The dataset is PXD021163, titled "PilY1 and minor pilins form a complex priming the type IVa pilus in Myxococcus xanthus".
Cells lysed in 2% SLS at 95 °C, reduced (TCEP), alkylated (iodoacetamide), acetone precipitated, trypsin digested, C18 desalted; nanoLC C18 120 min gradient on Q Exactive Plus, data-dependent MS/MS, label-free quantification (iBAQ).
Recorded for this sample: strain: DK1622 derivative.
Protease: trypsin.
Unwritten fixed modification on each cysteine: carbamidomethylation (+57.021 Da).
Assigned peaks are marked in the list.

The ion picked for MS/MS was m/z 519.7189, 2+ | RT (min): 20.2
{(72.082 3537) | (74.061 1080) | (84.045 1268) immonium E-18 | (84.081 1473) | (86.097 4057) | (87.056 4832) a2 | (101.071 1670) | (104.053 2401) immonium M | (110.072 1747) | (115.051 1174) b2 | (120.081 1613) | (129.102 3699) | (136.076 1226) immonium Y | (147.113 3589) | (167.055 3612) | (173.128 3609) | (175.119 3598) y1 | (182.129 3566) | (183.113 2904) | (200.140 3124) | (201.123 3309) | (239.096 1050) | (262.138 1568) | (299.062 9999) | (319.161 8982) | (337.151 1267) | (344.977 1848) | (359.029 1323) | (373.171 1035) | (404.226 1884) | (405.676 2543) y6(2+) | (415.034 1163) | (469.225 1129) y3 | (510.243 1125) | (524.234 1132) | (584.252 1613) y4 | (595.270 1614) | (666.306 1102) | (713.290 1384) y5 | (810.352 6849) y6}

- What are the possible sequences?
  {"GGNPEDMYR": 0.99}

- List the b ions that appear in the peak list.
  b2.

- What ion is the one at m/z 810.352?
  You are looking at y6 at m/z 810.352, which corresponds to the last 6 residues (PEDMYR), charge 1+.

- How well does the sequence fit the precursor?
  theoretical_mz=519.7191; error=-0.4 ppm.